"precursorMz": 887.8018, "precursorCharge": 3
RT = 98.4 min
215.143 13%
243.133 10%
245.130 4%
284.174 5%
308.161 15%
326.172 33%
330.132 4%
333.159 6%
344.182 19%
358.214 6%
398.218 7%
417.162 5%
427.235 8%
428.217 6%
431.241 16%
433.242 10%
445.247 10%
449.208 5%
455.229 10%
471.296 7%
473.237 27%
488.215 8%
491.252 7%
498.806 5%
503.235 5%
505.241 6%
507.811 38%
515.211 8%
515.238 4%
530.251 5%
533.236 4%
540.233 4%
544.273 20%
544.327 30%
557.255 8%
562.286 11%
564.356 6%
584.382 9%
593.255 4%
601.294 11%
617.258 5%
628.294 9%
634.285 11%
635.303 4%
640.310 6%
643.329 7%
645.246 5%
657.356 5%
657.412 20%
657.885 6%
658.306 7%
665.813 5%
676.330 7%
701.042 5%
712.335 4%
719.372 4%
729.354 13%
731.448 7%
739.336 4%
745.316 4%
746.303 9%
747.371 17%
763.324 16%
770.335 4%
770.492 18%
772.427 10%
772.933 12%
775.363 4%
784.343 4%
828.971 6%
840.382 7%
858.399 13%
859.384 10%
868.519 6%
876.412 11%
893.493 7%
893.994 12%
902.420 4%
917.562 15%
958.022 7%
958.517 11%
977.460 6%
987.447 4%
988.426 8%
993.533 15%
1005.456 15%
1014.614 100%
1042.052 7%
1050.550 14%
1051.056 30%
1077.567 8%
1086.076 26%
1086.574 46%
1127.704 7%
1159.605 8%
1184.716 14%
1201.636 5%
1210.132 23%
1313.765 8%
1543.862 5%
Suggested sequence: unidentified

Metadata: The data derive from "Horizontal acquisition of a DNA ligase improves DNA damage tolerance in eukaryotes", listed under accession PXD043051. Organism of origin: Adineta vaga. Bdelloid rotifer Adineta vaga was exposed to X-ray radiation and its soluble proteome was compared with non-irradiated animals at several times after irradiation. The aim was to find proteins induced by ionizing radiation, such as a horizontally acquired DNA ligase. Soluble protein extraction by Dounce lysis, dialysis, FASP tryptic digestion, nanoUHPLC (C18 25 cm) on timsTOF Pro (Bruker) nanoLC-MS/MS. Recorded for this sample: material: whole animal soluble protein extract. Digested with trypsin. Instrument = timsTOF Pro.